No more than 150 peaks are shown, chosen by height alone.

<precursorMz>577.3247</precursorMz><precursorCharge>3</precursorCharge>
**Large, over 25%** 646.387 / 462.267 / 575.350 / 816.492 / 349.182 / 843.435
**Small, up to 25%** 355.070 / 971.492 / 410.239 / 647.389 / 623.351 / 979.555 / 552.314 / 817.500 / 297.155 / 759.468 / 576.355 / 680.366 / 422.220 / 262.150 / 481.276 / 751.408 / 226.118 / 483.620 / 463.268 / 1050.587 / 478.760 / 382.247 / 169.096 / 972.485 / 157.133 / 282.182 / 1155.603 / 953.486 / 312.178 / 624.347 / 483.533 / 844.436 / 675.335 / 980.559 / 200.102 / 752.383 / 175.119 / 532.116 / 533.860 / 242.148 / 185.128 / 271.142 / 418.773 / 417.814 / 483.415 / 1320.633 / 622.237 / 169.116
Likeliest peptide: GAPAIGAAAAYGIALLSSR 0.99
PTMs: none
Molecular formula: C77H128N22O23
Mass error: +0.0 ppm
Cleavages seen: 13 of 18
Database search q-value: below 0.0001
Source protein: Methylthioribose-1-phosphate isomerase (mtnA, A0A3E2V564)
Explained peaks:
m/z 175.12: y1
m/z 262.15: y2
m/z 349.18: y3
m/z 462.27: y4
m/z 575.35: y5
m/z 646.39: y6
m/z 759.47: y7
m/z 816.49: y8
m/z 979.56: y9
m/z 1050.59: y10
m/z 226.12: b3
m/z 297.16: b4
m/z 410.24: b5
m/z 680.37: b9
m/z 751.41: b10
m/z 971.49: b12
m/z 1155.60: b14
m/z 481.28: y9-H2O^2+
m/z 552.31: y11-H2O^2+
m/z 623.35: y13-H2O^2+
m/z 953.49: b12-H2O
m/z 382.25: a5
m/z 157.13: int AI-CO
m/z 169.10: int AP
m/z 185.13: int AI
m/z 200.10: int GAA
m/z 242.15: int AIG
m/z 282.18: int PAI
m/z 463.27: y4 M+1
m/z 576.36: y5 M+1
m/z 647.39: y6 M+1
m/z 817.50: y8 M+1
m/z 980.56: y9 M+1

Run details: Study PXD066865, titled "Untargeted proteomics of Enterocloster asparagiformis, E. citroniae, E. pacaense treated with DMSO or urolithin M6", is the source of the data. The sample: material: cell lysate; treatment: vehicle (DMSO); time: 4 h. Enzyme used for proteolysis: trypsin. Instrument | Orbitrap Fusion.